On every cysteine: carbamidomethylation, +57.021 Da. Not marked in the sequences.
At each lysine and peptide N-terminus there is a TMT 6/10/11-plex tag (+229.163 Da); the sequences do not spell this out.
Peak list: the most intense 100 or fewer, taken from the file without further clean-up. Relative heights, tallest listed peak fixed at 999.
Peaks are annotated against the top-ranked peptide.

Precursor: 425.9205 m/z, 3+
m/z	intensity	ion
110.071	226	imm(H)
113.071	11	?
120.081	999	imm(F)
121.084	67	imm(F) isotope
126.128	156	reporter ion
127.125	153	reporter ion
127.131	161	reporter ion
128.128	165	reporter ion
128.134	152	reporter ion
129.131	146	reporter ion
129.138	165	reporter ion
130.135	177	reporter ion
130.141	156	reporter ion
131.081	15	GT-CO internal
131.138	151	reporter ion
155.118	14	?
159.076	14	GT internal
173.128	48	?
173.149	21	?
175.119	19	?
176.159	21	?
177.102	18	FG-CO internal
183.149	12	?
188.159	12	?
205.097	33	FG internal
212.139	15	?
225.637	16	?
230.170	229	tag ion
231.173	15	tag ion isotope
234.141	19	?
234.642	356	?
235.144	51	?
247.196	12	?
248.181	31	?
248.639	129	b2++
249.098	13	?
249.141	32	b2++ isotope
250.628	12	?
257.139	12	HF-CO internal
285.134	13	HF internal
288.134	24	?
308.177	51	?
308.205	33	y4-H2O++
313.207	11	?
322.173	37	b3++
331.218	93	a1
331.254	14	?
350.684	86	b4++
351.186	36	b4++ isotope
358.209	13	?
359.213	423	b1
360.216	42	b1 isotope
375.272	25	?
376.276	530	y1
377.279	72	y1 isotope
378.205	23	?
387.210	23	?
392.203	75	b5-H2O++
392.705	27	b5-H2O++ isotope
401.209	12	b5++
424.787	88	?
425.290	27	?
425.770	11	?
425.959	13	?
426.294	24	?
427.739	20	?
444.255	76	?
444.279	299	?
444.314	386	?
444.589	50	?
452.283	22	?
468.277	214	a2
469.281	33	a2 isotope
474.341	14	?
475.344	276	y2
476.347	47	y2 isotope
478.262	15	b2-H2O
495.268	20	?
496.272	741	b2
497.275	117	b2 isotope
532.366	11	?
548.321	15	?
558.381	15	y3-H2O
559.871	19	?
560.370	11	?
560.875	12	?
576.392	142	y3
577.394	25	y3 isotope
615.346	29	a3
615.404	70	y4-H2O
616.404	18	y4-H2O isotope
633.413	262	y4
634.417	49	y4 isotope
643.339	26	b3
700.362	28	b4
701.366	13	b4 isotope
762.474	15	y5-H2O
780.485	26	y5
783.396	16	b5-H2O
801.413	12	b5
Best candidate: EHFGTVK
Certainty: 0.99
Not ruled out: none
Molecular formula: C53[13C]8H96N12[15N]2O15; Monoisotopic mass: 1274.7389 Da; Mass error: +0.6 ppm; Share of listed intensity explained: 78%; Backbone bonds with an ion: 6 of 6; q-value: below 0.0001

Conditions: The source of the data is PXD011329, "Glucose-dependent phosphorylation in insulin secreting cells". Origin (species): Rattus norvegicus. The sample: strain: INS-1E; material: cell lysate; medium: Krebs-Ringer bicarbonate HEPES buffer; multiplexed conditions: high glucose 16.7 mM and low glucose 2.5 mM at 5, 30 and 60 min. Proteins were cut into peptides with trypsin. Mass spectrometer used: LTQ Orbitrap Elite.